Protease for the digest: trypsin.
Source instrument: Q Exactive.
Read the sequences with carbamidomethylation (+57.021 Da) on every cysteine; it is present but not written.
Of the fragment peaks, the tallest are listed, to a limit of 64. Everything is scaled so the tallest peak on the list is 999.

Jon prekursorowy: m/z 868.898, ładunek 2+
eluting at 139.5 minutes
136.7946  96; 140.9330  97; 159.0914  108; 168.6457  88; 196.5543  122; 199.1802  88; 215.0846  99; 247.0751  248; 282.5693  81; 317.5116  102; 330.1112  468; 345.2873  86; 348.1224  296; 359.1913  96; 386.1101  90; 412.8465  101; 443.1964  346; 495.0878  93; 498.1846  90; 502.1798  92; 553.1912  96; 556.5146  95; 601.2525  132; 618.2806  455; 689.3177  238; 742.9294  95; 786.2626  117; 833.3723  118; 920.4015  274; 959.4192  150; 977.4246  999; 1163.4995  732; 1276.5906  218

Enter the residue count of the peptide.
Residue count: 15.

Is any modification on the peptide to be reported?
Nope.

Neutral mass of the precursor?
A neutral mass of 1735.781 Da follows from (m/z − 1.00728) × 2.

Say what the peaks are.
618.2806 (y4); 689.3177 (y5); 833.3723 (y7); 920.4015 (y8); 977.4246 (y9); 1163.4995 (y10); 1276.5906 (y11); 247.0751 (b2); 348.1224 (b3); 601.2525 (y4-17); 959.4192 (y9-18); 330.1112 (b3-18); 443.1964 (b4-18); 159.0914 (W immonium)

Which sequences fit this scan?
DMTLLWGSGSAPCWR
Probability: 0.99

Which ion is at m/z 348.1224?
Assignment for m/z 348.1224: b3, i.e. the first 3 residues (DMT), charge 1+.

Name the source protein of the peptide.
Glutathione S-transferase rho (LOC115578778, A0A671U177), residues 4 to 18.